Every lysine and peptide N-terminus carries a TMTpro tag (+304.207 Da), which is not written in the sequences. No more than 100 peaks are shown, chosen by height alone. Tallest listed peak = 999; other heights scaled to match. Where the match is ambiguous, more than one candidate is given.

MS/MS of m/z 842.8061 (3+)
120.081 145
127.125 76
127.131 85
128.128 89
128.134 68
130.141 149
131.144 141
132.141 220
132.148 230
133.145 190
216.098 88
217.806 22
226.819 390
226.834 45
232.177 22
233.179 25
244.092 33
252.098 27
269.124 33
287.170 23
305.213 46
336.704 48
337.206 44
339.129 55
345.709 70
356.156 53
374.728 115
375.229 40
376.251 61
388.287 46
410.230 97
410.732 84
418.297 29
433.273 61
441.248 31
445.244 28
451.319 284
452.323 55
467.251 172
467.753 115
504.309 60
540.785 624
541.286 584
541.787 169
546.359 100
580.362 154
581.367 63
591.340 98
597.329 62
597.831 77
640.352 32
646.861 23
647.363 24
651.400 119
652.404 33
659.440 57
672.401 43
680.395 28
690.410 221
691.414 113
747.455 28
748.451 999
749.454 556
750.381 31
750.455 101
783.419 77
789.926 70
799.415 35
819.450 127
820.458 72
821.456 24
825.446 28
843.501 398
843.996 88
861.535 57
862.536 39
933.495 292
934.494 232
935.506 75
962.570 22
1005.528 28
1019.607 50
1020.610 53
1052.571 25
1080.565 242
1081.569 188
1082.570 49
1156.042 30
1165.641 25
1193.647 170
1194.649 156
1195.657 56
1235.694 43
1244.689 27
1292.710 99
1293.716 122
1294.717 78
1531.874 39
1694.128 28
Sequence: AQSVENFLVSQGTLPAEK (prob. 99%)
Mods: only the fixed ones; Elemental formula: C100[13C]14H186N24[15N]4O35; Theoretical neutral mass: 2525.3986 Da; Precursor mass error: -0.9 ppm; Matched intensity: 61%; Protein match: Probable outer membrane protein (ompA, Q6MK00); Position in protein: 389-406; Species: Bdellovibrio bacteriovorus
Assigned peaks: 748.451 y4, 749.454 y4 13C, 933.495 b6, 451.319 y1, 1080.565 b7, 934.494 b6 13C, 132.148 reporter ion, 690.410 b4, 132.141 reporter ion, 133.145 reporter ion, 1081.569 b7 13C, 1193.647 b8, 1194.649 b8 13C, 580.362 y2, 130.141 reporter ion, 120.081 imm F, 131.144 reporter ion, 819.450 b5, 1293.716 b9 13C, 651.400 y3, 374.728 y4²⁺, 691.414 b4 13C, 750.455 y4 13C2, 1292.710 b9, 591.340 b3, 128.128 reporter ion, 216.098 internal QS, 127.131 reporter ion, 1294.717 b9 13C2, 127.125 reporter ion, 820.458 b5 13C, 128.134 reporter ion, 581.367 y2 13C, 376.251 b1, 504.309 b2, 861.535 y5, 1195.657 b8 13C2, 452.323 y1 13C, 1020.610 y7 13C, 1019.607 y7, 1082.570 b7 13C2, 305.213 whole tag, 672.401 b4-H2O, 375.229 y4²⁺ 13C, 862.536 y5 13C, 244.092 internal EN, 652.404 y3 13C, 1052.571 a7, 821.456 b5 13C2

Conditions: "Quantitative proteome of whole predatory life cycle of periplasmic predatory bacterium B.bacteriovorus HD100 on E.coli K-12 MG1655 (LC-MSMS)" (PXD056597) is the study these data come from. Derived from Bdellovibrio bacteriovorus HD100. The protease here was trypsin. Instrument: Orbitrap Fusion Lumos.